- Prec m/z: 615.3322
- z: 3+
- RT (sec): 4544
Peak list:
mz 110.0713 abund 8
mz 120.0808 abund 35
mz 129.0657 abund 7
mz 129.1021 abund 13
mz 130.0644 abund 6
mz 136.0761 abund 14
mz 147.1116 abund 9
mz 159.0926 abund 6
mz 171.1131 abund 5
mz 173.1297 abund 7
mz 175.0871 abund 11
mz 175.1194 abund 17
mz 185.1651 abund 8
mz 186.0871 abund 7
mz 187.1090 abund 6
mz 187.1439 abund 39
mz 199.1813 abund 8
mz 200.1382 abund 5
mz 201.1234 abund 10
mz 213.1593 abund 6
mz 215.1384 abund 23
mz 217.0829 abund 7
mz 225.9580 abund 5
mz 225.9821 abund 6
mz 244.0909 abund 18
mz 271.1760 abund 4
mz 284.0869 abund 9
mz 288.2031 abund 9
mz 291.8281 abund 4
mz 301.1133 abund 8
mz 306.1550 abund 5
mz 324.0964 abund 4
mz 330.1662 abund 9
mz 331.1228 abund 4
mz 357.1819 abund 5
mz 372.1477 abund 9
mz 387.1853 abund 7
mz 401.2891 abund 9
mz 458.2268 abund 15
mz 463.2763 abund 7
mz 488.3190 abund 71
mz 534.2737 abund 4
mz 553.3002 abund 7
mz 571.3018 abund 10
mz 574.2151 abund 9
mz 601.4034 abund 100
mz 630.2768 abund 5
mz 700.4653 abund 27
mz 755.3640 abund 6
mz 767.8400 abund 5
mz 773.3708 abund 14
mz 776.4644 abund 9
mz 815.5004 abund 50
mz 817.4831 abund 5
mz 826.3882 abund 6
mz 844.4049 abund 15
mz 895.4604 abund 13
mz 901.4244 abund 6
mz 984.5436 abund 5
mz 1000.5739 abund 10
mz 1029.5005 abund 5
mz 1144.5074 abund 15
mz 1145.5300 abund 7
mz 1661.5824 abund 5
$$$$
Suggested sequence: TLDQLSDAGQDVISLLR
Estimated confidence: very strong
Calculated monoisotopic mass: 1842.9687 Da
Error: +3.3 ppm
Explained intensity: 69%
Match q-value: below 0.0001
Neutral mass: 1842.975 Da
Stretches of unproven order: T1-L2, S6-D7
Labelled peaks: y5 at 601.4034, y4 at 488.3190, y7 at 815.5004, a2 at 187.1439, y6 at 700.4653, b2 at 215.1384, internal DQ at 244.0909, y1 at 175.1194, b11 at 1144.5074, b4 at 458.2268, b8 at 844.4049, b7 at 773.3708, y9 at 1000.5739, b5 at 571.3018, internal LS at 201.1234, y2 at 288.2031, b3 at 330.1662, y3 at 401.2891, internal GQD at 301.1133, internal VI-CO at 185.1651, b5-H2O at 553.3002, internal LSDA at 387.1853, internal GQ at 186.0871, y8-H2O++ at 463.2763, internal LS-CO at 173.1297, internal AG at 129.0657, b8-H2O at 826.3882, b9 at 901.4244, internal VI at 213.1593, b7-H2O at 755.3640, b10 at 1029.5005, y2-NH3 at 271.1760, internal SDAG at 331.1228

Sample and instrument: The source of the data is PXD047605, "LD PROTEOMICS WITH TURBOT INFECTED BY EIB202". The sample was prepared from Scophthalmus maximus. Recorded for this sample: material: liver lipid droplets; time: 48 hours post-injection; treatment: PBS injection (control). Digestion was done with trypsin. Peptides were fragmented with HCD and the spectra were recorded on Q Exactive HF.